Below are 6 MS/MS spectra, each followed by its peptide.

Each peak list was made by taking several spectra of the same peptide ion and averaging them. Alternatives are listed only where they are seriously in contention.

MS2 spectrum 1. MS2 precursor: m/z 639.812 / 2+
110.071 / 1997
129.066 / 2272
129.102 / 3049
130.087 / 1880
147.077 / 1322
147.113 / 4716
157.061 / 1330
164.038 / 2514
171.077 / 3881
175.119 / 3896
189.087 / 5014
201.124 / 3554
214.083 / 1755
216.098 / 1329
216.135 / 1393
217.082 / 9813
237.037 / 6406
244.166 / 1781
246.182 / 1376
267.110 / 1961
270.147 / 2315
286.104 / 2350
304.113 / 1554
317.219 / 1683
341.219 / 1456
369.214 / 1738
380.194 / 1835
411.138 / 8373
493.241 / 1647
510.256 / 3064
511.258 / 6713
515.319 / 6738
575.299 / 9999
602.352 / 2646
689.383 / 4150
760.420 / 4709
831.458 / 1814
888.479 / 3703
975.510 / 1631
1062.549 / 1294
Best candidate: TDSSGAASSPTAVK
Match confidence: 99%
Other contenders: none found
Explained intensity: 50%; From protein: Flagellin (fliC, P04949); Position in protein: 347-360; Organism: Escherichia coli
Assignments: 147.113 [y1], 246.182 [y2], 317.219 [y3], 515.319 [y5], 602.352 [y6], 689.383 [y7], 760.420 [y8], 831.458 [y9], 888.479 [y10], 975.510 [y11], 1062.549 [y12], 217.082 [b2], 304.113 [b3], 129.102 [y1-H2O], 130.087 [y1-NH3], 286.104 [b3-H2O], 189.087 [a2], 129.066 [internal-GA], 216.098 [internal-SGA], 270.147 [internal-PTA], 369.214 [internal-PTAV]

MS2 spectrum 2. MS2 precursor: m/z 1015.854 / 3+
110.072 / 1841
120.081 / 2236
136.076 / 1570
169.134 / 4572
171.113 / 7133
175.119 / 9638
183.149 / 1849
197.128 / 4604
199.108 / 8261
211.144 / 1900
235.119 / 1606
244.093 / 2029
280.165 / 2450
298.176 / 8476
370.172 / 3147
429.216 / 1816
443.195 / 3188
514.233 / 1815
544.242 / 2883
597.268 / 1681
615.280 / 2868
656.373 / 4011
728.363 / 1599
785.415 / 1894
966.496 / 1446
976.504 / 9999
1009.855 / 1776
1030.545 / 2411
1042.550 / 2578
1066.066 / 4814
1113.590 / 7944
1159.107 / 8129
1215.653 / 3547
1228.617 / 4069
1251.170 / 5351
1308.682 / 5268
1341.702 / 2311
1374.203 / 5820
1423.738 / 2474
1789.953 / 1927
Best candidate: TPVMDALWAN[Deamidated]RPHTLIDASGLEVGLPDR
Match confidence: 98%
Other contenders: none found
Explained intensity: 64%; From protein: 2,3-bisphosphoglycerate-independent phosphoglycerate mutase (gpmI, P37689); Position in protein: 32-59; Organism: Escherichia coli
Assignments: 175.119 [y1], 656.373 [y6], 785.415 [y7], 1042.550 [y10], 1113.590 [y11], 1228.617 [y12], 1341.702 [y13], 1789.953 [y17], 199.108 [b2], 298.176 [b3], 429.216 [b4], 544.242 [b5], 615.280 [b6], 728.363 [b7], 370.172 [y3-NH3], 280.165 [b3-H2O], 597.268 [b6-H2O], 171.113 [a2], 1009.855 [prec-H2O^3], 169.134 [internal-PV-CO], 183.149 [internal-LP-CO], 197.128 [internal-PV], 211.144 [internal-LP], 235.119 [internal-PH], 443.195 [internal-PVMD], 514.233 [internal-PVMDA], 110.072 [immonium H]

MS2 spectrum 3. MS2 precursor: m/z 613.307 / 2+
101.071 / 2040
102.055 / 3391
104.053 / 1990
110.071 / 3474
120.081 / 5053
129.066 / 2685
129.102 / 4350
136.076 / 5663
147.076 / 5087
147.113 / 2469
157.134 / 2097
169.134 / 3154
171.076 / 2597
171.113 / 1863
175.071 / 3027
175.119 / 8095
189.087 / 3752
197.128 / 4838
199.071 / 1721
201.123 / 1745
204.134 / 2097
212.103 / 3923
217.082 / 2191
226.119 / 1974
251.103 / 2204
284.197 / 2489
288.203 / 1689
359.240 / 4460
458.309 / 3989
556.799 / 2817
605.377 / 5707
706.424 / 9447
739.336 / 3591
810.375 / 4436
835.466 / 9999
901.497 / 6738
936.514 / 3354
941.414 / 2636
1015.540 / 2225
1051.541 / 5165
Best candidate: SSN[Deamidated]TETFVAIR
Match confidence: 99%
Other contenders: none found
Explained intensity: 54%; From protein: Glucose-6-phosphate 1-dehydrogenase (zwf, P0AC53); Position in protein: 310-320; Organism: Escherichia coli
Assignments: 175.119 [y1], 288.203 [y2], 359.240 [y3], 458.309 [y4], 605.377 [y5], 706.424 [y6], 835.466 [y7], 936.514 [y8], 1051.541 [y9], 175.071 [b2], 147.076 [a2], 171.113 [internal-VA], 189.087 [internal-N[Deamidated]T-CO], 199.071 [internal-N[Deamidated]T-H2O], 217.082 [internal-N[Deamidated]T], 284.197 [internal-VAI], 102.055 [immonium E], 120.081 [immonium F]

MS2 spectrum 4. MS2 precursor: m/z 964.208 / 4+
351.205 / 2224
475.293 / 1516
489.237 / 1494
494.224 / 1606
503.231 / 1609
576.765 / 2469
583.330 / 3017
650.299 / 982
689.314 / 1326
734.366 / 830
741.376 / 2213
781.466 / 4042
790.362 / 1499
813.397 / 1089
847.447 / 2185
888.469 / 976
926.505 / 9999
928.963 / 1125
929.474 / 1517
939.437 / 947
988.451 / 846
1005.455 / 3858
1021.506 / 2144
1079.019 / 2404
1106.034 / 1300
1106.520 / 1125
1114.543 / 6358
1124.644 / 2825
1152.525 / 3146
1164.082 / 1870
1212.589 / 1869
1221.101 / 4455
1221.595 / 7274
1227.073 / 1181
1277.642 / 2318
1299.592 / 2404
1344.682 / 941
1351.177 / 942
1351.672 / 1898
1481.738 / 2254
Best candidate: TADKDSATSQFFIN[Deamidated]VADNAFLDHGQRDFGYAVFGK
Match confidence: 90%
Other contenders: none found
Explained intensity: 58%; From protein: Peptidyl-prolyl cis-trans isomerase A (ppiA, P0AFL3); Position in protein: 117-151; Organism: Escherichia coli
Assignments: 351.205 [y3], 888.469 [y8], 1344.682 [y12], 1481.738 [y13], 928.963 [y16^2], 1021.506 [y18^2], 1079.019 [y19^2], 1114.543 [y20^2], 1164.082 [y21^2], 1221.595 [y22^2], 1351.672 [y24^2], 689.314 [b7], 790.362 [b8], 1005.455 [b10], 503.231 [b10^2], 1152.525 [b11], 576.765 [b11^2], 1299.592 [b12], 650.299 [b12^2], 1106.034 [y20-NH3^2], 1212.589 [y22-H2O^2], 494.224 [b10-H2O^2], 929.474 [y16^2 13C], 1106.520 [y20-NH3^2 13C]

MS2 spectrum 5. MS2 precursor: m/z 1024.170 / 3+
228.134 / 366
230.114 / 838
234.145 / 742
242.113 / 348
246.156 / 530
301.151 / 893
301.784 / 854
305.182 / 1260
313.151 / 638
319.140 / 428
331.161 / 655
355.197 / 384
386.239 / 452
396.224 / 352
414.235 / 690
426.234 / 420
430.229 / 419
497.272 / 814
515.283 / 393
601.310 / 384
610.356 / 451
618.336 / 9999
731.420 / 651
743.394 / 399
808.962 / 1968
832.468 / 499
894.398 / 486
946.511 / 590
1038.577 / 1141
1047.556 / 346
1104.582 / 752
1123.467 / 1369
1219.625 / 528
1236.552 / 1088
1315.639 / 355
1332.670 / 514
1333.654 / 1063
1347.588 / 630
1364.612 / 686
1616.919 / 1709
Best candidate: TGAALTLDGATFSSETTLNN[Deamidated]GTNTIPFQAR
Match confidence: 90%
Other contenders: none found
Explained intensity: 58%; From protein: Type-1 fimbrial protein, A chain (fimA, P04128); Position in protein: 130-159; Organism: Escherichia coli
Assignments: 246.156 [y2], 618.336 [y5], 731.420 [y6], 832.468 [y7], 946.511 [y8], 1047.556 [y9], 1104.582 [y10], 1333.654 [y12], 230.114 [b3], 301.151 [b4], 414.235 [b5], 515.283 [b6], 743.394 [b8], 601.310 [y5-NH3], 1315.639 [y12-H2O], 396.224 [b5-H2O], 497.272 [b6-H2O], 610.356 [b7-H2O], 386.239 [a5], 228.134 [internal-LN], 426.234 [internal-NTIP], 430.229 [internal-TTLN]

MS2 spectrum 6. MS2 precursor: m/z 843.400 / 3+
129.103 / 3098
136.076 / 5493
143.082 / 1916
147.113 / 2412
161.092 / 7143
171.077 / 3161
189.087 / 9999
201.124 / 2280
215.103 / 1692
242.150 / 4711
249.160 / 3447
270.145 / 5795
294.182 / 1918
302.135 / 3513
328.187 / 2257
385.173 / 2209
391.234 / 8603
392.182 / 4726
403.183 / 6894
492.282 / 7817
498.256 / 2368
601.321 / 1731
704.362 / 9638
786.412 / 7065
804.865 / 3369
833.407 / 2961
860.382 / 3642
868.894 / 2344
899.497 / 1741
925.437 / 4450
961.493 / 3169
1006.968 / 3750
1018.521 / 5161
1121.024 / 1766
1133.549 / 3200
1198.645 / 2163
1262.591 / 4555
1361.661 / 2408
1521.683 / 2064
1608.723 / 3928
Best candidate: TSVDLYLQSC[Carbamidomethyl]VEDGKEPDTPFK
Match confidence: 99%
Other contenders: none found
Explained intensity: 87%
Assignments: 147.113 [y1], 294.182 [y2], 391.234 [y3], 492.282 [y4], 704.362 [y6], 833.407 [y7], 961.493 [y8], 1018.521 [y9], 1133.549 [y10], 1262.591 [y11], 1361.661 [y12], 1521.683 [y13], 1608.723 [y14], 804.865 [y14^2], 868.894 [y15^2], 925.437 [y16^2], 1006.968 [y17^2], 1121.024 [y19^2], 189.087 [b2], 403.183 [b4], 129.103 [y1-H2O], 860.382 [y15-NH3^2], 171.077 [b2-H2O], 270.145 [b3-H2O], 385.173 [b4-H2O], 498.256 [b5-H2O], 161.092 [a2], 215.103 [internal-VD], 242.150 [internal-LQ], 302.135 [internal-SVD], 328.187 [internal-VDL], 392.182 [internal-DLY], 136.076 [immonium Y]

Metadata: Sample organism: Escherichia coli. The fragments were produced by HCD.